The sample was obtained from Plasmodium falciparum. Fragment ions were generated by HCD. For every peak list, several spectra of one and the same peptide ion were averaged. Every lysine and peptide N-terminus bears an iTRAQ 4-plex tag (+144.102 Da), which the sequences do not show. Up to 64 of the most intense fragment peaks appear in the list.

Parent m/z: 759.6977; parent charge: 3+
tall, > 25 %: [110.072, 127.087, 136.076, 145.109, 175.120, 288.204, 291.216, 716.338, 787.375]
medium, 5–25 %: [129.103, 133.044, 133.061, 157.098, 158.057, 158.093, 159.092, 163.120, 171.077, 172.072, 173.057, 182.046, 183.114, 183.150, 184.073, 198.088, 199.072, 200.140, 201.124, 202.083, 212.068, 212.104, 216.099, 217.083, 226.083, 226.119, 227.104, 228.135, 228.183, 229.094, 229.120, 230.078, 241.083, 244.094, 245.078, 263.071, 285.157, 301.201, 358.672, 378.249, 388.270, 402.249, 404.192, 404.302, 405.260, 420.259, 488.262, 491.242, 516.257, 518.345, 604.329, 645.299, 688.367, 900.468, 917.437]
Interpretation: DQQEAALVDM[Oxidation]VNDGVEDLR 0.99
Chemical formula: C90[13C]3H153N26[15N]O37S
Calculated mass: 2276.0712 Da
Matched intensity: 28%
Backbone bonds with an ion: 9 of 18
Peaks accounted for: 175.120 [y1] | 288.204 [y2] | 688.367 [y6] | 917.437 [y8] | 516.257 [b3] | 645.299 [b4] | 716.338 [b5] | 787.375 [b6] | 900.468 [b7] | 158.093 [y1-NH3] | 488.262 [a3] | 145.109 [intact tag]